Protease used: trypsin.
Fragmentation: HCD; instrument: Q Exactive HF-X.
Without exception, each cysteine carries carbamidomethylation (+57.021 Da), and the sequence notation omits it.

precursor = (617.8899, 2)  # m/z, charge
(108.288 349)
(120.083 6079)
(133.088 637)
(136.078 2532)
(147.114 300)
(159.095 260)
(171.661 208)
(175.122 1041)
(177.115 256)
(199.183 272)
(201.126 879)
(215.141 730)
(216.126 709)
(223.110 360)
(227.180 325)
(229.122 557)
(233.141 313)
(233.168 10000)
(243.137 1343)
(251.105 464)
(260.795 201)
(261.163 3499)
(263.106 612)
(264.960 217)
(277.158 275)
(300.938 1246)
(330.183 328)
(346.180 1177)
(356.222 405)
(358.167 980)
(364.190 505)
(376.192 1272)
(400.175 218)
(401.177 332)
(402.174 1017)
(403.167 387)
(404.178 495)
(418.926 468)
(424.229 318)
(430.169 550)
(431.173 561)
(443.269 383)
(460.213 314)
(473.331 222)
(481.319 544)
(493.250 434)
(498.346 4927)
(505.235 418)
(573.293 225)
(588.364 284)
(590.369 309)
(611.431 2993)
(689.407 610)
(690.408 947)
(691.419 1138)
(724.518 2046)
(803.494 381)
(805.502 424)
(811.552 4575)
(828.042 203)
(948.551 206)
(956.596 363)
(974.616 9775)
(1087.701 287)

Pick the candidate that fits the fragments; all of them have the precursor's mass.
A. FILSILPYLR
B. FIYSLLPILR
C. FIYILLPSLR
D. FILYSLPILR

B: FIYSLLPILR.

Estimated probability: 0.99
Peak annotations: 120.083 is F immonium, 136.078 is Y immonium, 175.122 is y1, 199.183 is int. LL-28, 201.126 is int. SL, 223.110 is int. YS-28, 227.180 is int. LL, 233.168 is a2, 251.105 is int. YS, 261.163 is b2, 277.158 is int. IY, 346.180 is int. IYS-18, 364.190 is int. IYS, 424.229 is b3, 481.319 is y4-17, 493.250 is b4-18, 498.346 is y4, 611.431 is y5, 724.518 is y6, 811.552 is y7, 974.616 is y8, 1087.701 is y9